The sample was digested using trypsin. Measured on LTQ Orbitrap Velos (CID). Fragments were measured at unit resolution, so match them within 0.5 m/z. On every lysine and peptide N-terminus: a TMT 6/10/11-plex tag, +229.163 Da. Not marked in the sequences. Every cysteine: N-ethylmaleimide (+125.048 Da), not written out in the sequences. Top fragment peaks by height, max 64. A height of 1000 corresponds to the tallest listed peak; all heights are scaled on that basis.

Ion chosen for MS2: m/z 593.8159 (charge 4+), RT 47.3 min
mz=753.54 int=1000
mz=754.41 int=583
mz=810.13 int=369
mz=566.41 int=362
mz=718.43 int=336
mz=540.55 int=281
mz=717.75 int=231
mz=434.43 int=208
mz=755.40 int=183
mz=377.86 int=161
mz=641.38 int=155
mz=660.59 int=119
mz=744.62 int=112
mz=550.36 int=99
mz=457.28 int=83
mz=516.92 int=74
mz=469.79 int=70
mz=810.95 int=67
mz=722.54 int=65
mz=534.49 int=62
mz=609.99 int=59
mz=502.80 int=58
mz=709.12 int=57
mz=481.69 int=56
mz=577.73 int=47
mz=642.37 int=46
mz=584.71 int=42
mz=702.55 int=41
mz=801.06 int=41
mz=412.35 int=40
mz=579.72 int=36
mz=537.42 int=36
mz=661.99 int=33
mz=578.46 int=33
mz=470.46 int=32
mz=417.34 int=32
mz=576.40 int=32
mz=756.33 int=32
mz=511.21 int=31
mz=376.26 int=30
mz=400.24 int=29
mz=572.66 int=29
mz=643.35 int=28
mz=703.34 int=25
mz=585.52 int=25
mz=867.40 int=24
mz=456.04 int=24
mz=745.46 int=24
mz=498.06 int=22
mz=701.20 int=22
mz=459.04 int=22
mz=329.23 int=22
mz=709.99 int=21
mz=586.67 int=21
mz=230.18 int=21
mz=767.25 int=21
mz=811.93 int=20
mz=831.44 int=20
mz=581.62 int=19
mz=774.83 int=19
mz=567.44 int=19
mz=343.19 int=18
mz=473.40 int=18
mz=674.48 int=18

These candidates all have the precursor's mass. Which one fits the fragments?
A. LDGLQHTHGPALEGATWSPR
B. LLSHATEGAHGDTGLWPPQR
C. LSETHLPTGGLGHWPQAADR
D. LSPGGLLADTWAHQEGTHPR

The answer is D.

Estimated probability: 0.99
Ion assignments: y13 2+ = 753.54 | y14 2+ = 810.13 | b4-H2O = 566.41 | y14 3+ = 540.55 | y12 2+ = 717.75 | b7 2+ = 434.43 | b6 2+ = 377.86 | b5 = 641.38 | y11 2+ = 660.59 | y13-H2O 2+ = 744.62 | y5-NH3 = 550.36 | b5 iso1 = 642.37 | b7 = 867.40 | b1 = 343.19